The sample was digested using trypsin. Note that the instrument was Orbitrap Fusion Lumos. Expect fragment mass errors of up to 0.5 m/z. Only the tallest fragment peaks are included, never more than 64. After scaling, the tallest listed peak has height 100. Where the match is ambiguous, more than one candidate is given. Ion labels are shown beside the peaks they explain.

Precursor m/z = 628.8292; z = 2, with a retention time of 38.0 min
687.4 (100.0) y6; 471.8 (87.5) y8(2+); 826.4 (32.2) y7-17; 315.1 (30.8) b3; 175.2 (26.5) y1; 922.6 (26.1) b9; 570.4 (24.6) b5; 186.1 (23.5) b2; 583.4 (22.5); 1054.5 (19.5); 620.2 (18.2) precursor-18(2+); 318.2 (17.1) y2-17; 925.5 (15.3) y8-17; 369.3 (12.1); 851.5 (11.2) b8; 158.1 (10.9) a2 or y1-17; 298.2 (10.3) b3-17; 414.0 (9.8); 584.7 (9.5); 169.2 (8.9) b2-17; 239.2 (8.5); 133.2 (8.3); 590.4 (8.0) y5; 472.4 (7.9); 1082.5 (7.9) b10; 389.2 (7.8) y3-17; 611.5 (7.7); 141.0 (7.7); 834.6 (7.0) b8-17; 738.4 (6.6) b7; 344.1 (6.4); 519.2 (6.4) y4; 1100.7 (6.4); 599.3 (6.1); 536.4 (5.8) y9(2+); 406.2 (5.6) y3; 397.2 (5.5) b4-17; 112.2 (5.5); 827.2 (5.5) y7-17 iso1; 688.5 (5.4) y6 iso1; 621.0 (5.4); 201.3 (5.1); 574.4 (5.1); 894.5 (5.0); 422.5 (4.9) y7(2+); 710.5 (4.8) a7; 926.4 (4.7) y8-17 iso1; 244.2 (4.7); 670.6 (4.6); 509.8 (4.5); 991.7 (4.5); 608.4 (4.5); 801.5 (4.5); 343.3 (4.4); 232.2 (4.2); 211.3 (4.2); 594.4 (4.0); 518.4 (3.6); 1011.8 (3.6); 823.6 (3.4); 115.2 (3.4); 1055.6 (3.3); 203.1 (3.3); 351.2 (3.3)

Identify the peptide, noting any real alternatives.
ANEVRPALAC[+57.0215]R
Confidence: 99%
Also possible: n/a